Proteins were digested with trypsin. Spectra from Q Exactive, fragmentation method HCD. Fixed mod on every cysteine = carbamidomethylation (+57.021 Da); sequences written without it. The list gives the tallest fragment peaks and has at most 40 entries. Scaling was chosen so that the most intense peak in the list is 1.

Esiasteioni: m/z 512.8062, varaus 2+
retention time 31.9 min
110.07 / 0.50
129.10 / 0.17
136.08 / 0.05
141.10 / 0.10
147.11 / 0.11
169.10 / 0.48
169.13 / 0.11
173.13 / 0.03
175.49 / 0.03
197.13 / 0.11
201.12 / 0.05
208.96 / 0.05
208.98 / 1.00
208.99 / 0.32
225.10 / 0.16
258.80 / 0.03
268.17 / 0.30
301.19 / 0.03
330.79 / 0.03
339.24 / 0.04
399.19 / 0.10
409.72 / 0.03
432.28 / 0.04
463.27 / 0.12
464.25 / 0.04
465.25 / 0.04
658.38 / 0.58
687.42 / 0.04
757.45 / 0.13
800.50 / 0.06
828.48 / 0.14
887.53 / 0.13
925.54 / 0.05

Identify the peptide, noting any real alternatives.
VPAVPETALK (0.99)

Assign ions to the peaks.
* 147.11 = y1 +K
* 432.28 = y4 +TAL
* 658.38 = y6 +PE
* 757.45 = y7 +V
* 828.48 = y8 +A
* 925.54 = y9 +P
* 463.27 = y9²⁺
* 197.13 = b2 +VP
* 268.17 = b3 +A
* 129.10 = y1-H2O
* 169.13 = a2
* 399.19 = int. PETA

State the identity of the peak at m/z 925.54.
For m/z 925.54, the assignment is y9: the last 9 residues (PAVPETALK), charge 1+.